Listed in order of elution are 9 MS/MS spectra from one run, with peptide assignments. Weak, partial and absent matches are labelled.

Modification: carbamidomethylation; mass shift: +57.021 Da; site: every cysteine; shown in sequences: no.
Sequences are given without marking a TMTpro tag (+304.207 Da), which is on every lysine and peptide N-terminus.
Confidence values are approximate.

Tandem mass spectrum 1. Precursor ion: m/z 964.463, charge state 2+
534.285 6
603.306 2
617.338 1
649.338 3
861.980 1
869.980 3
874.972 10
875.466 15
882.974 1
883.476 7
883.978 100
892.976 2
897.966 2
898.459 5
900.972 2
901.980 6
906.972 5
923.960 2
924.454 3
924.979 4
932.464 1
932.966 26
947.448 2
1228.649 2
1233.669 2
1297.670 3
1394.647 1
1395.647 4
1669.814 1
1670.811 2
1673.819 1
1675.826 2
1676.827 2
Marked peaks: b2 534.285 | b3-H3PO4 603.306 | precursor-CH4SO 2+ 932.464 | y9 1394.647
Possible peptides: {"NDS[Phospho]SSNM[Oxidation]RGQK": "35%", "NDSSS[Phospho]NM[Oxidation]RGQK": "15%", "NDSS[Phospho]SNM[Oxidation]RGQK": "10%"}

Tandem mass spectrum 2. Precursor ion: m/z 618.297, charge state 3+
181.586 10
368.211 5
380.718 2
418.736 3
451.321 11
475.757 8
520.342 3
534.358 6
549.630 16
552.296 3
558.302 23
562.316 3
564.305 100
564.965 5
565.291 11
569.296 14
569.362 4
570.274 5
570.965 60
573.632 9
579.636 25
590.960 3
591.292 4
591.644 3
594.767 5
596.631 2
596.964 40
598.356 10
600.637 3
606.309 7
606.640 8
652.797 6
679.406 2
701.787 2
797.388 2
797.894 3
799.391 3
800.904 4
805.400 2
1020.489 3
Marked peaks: y3 2+ 368.211 | y4 2+ 418.736 | y1 451.321 | y5 2+ 475.757 | y2-CH4SO 534.358 | b3-H3PO4 562.316 | precursor-CH4SO 3+ 596.964 | y2 598.356 | b9-H3PO4 2+ 652.797 | b9 2+ 701.787 | b5-H3PO4 805.400 | b7-H3PO4 1020.489
Possible peptides: {"STS[Phospho]NENTHM[Oxidation]K": "35%", "S[Phospho]TSNENTHM[Oxidation]K": "30%", "ST[Phospho]SNENTHM[Oxidation]K": "20%"}

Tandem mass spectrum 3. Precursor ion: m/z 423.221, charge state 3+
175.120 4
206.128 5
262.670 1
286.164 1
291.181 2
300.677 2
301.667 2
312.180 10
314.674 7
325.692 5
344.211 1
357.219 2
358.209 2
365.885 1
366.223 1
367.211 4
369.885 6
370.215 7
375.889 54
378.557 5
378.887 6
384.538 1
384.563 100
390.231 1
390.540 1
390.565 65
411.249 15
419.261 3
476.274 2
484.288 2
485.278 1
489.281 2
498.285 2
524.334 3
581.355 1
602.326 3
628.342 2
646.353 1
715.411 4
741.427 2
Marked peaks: y1 175.120 | y3 2+ 206.128 | y4 2+ 262.670 | y5 2+ 291.181 | y2 312.180 | y6-H3PO4 2+ 325.692 | precursor-H3PO4 3+ 390.565 | y3 411.249 | b1 419.261 | b7-H3PO4 2+ 498.285 | y4 524.334 | y5 581.355 | b4-H3PO4 646.353
Possible peptides: {"NTS[Phospho]GLVHR": "90%", "NT[Phospho]SGLVHR": "10%"}

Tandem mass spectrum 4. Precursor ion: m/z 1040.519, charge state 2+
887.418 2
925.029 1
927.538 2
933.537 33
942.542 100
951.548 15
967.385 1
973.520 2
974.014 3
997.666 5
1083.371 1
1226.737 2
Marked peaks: y3 997.666 | b6 1083.371 | y5 1226.737
Possible peptides: {"S[Phospho]QSS[Phospho]NDNKK": "40%", "S[Phospho]QS[Phospho]SNDNKK": "30%", "SQS[Phospho]S[Phospho]NDNKK": "15%"}

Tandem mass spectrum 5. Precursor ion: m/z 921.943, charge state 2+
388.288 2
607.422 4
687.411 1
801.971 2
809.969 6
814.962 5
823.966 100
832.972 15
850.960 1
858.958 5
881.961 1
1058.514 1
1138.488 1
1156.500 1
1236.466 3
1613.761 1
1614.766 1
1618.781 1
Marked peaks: y2 607.422 | b6-H3PO4 1138.488 | b6 1236.466
Possible peptides: {"YRS[Phospho]S[Phospho]YDRK": "15%", "Y[Phospho]RSS[Phospho]YDRK": "15%", "Y[Phospho]RS[Phospho]SYDRK": "15%", "YRS[Phospho]SY[Phospho]DRK": "5%"}

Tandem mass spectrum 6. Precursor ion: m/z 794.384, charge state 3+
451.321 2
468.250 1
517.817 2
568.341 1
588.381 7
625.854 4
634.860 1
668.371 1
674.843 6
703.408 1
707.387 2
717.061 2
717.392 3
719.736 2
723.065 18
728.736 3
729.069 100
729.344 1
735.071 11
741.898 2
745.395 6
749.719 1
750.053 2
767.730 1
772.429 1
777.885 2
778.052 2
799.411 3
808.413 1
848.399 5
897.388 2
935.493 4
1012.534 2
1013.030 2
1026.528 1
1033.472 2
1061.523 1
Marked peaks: y1 451.321 | y5-H3PO4 2+ 468.250 | b4-H3PO4 2+ 517.817 | b5-H3PO4 2+ 568.341 | y2 588.381 | b6-H3PO4 2+ 625.854 | b6 2+ 674.843 | y3 703.408 | b7-H3PO4 2+ 707.387 | y4-H3PO4 772.429 | b9-H3PO4 2+ 848.399 | b9 2+ 897.388 | y5-H3PO4 935.493 | y5 1033.472
Possible peptides: {"NKNS[Phospho]TDYS[Phospho]DHK": "90%", "NKNST[Phospho]DYS[Phospho]DHK": "5%"}

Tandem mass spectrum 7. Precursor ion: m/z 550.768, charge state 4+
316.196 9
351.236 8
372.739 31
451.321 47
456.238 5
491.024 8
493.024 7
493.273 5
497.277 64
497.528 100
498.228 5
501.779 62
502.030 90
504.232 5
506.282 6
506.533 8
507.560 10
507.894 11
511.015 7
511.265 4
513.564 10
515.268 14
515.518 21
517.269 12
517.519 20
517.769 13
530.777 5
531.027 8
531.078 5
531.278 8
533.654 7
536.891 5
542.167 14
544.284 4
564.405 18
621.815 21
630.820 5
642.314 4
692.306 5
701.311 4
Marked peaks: b3-H3PO4 2+ 316.196 | y3 2+ 351.236 | b4-H3PO4 2+ 372.739 | y1 451.321 | b5-H3PO4 2+ 456.238 | y6-NH3 2+ 544.284 | y2 564.405 | y8-H3PO4 2+ 630.820 | b9-H3PO4 2+ 701.311
Possible peptides: {"RTS[Phospho]IS[Phospho]SQCDHIK": "55%", "RT[Phospho]SIS[Phospho]SQCDHIK": "30%", "RTS[Phospho]ISS[Phospho]QCDHIK": "10%", "RT[Phospho]SISS[Phospho]QCDHIK": "5%"}

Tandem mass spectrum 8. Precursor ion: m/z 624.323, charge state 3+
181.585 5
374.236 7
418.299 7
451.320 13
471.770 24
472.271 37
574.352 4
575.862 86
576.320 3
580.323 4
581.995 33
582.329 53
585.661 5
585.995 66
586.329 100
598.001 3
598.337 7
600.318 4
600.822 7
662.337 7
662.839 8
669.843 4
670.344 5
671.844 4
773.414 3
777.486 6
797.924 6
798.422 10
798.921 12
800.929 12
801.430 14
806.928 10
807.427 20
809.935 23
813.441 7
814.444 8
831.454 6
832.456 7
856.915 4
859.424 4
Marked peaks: b1 418.299 | y1 451.320 | y5 2+ 471.770 | b3-H3PO4 574.352 | y7 2+ 600.318 | b5-H3PO4 831.454
Possible peptides: {"ISS[Phospho]QEYRGDK": "55%", "IS[Phospho]SQEYRGDK": "35%"}

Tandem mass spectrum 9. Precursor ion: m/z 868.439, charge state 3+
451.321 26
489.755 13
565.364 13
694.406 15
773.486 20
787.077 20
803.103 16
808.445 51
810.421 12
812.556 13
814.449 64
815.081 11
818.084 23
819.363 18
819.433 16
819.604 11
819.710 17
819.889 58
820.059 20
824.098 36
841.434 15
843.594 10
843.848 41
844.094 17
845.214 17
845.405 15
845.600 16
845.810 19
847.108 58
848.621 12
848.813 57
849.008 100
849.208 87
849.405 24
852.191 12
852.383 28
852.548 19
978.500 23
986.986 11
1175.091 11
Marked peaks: y1 451.321 | y5 2+ 489.755 | y3 694.406 | b4 773.486 | y4 841.434 | precursor-CH4SO 3+ 847.108 | y5 978.500
Possible peptides: {"NLQLS[Phospho]SEENIIHM[Oxidation]NEK": "55%", "NLQLSS[Phospho]EENIIHM[Oxidation]NEK": "35%"}

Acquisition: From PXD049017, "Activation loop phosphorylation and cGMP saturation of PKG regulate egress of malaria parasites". Sample species: Plasmodium falciparum 3D7. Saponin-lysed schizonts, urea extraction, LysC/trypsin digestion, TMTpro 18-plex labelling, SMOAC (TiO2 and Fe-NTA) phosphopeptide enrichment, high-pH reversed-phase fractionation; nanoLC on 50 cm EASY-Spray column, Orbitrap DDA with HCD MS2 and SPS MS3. Sample conditions: strain: 3D7; material: schizonts; treatment: compound 2 for 2 h then washout for 15 min; extract: phosphopeptides (SMOAC TiO2 and Fe-NTA), high pH reversed-phase fraction; tmt mix: PKG-GFP control, pkg T695A and pkg T695E lines (rapamycin treated), 3 biological x 2 technical replicates; fraction: 4. Digestion protease: trypsin. The mass spectrometer used was Orbitrap Eclipse, with CID as the fragmentation method.